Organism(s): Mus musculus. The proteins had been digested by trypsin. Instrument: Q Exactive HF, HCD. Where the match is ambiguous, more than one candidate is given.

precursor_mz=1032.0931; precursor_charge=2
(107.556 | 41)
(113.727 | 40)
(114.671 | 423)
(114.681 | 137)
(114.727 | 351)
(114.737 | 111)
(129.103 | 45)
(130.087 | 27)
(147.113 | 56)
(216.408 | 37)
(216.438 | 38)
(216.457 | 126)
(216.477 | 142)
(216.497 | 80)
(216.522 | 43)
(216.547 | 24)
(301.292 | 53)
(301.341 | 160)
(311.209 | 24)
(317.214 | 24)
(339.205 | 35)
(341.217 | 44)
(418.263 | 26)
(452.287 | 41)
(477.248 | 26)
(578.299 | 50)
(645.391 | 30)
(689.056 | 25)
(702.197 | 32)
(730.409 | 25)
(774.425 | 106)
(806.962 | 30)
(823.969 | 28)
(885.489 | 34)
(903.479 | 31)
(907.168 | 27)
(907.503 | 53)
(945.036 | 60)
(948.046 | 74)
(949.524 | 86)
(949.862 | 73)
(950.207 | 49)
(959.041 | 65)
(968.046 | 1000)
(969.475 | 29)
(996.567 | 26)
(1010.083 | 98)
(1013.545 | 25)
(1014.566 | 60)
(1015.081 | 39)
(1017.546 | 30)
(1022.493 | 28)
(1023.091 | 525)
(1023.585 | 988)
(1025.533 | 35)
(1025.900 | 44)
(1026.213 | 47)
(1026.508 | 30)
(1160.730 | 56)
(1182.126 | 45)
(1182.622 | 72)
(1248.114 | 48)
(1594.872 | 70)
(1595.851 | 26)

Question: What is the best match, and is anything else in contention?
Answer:
1) APGIIPRISVREPMQTGIK	99%

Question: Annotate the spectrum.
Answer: 129.103 = y1-H2O | 130.087 = y1-NH3 | 147.113 = y1 | 311.209 = a4 | 317.214 = y3 | 339.205 = b4 | 418.263 = y4 | 452.287 = b5 | 645.391 = b12^2+ | 774.425 = y7 | 948.046 = y17^2+ | 959.041 = b18^2+ | 996.567 = y18^2+ | 1023.091 = p-H2O^2+ | 1023.585 = p-NH3^2+ | 1160.730 = b11 | 1594.872 = y14-NH3